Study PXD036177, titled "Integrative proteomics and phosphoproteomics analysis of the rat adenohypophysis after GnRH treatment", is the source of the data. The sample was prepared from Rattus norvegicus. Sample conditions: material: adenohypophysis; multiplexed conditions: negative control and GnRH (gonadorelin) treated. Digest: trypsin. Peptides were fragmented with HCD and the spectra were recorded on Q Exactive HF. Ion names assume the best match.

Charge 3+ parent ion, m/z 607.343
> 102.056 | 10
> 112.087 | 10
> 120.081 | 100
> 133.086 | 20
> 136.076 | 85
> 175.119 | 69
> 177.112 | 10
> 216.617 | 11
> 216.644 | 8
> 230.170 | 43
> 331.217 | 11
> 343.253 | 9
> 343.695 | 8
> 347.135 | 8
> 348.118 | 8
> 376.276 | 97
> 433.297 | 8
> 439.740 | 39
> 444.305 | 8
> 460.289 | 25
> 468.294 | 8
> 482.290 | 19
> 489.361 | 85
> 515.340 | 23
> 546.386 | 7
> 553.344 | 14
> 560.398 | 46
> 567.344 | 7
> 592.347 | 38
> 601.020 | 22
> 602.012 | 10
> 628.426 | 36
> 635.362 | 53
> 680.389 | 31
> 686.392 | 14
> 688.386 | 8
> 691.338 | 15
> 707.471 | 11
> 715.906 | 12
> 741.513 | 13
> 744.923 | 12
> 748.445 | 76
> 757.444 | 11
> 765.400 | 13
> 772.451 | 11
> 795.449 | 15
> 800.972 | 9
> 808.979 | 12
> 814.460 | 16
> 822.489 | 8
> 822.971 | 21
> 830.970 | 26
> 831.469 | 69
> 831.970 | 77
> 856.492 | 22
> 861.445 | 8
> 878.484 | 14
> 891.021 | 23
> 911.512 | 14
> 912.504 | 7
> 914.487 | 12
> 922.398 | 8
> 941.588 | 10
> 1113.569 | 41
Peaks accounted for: [(376.276, "y1 +K[TMT6plex]"), (489.361, "y2 +L"), (560.398, "y3 +A"), (707.471, "y4 +F"), (822.489, "y5 +D"), (343.253, "b1 +[TMT6plex]-I"), (635.362, "b3 +YE"), (748.445, "b4 +I"), (911.512, "b5 +Y"), (1113.569, "b7 +SD"), (102.056, "immonium E"), (120.081, "immonium F"), (136.076, "immonium Y"), (230.170, "whole tag")]
Rank 1: [TMT6plex]-IYEIYSDFALK[TMT6plex] - 90%
PTMs: a TMT 6/10/11-plex tag on the N-terminus and a TMT 6/10/11-plex tag on K11 | Calculated monoisotopic mass: 1819.0173 Da | Intensity explained: 42% | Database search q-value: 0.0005 | Neutral mass: 1819.007 Da